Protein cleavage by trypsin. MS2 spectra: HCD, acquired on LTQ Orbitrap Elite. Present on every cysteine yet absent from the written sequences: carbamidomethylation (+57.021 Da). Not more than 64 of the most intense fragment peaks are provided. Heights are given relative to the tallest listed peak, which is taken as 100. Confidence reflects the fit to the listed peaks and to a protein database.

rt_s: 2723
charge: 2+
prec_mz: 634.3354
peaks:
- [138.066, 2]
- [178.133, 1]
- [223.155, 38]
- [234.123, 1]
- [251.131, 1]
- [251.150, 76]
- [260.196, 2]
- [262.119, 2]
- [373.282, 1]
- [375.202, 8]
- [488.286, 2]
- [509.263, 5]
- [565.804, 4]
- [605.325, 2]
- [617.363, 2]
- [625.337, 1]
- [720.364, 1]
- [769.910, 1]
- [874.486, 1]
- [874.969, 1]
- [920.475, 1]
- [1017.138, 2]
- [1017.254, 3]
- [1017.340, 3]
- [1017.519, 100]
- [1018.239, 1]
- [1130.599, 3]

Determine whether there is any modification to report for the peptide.
No, nothing to report.

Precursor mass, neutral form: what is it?
M = (m/z − 1.00728) × 2 = 1266.656 Da.

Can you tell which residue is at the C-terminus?
The residue is arginine (R).

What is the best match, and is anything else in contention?
HLPSLDETISR 99%

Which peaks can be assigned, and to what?
223.155 → a2
251.150 → b2
509.263 → y9++
565.804 → y10++
605.325 → y5
920.475 → y8
1017.519 → y9
1130.599 → y10

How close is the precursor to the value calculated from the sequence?
Taking 634.3357 as the calculated m/z, the error equals -0.4 ppm.

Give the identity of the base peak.
The annotation at m/z 1017.519 is y9, which stands for the last 9 residues (PSLDETISR), charge 1+.

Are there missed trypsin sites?
None.

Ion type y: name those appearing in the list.
y5, y8, y9 and y10.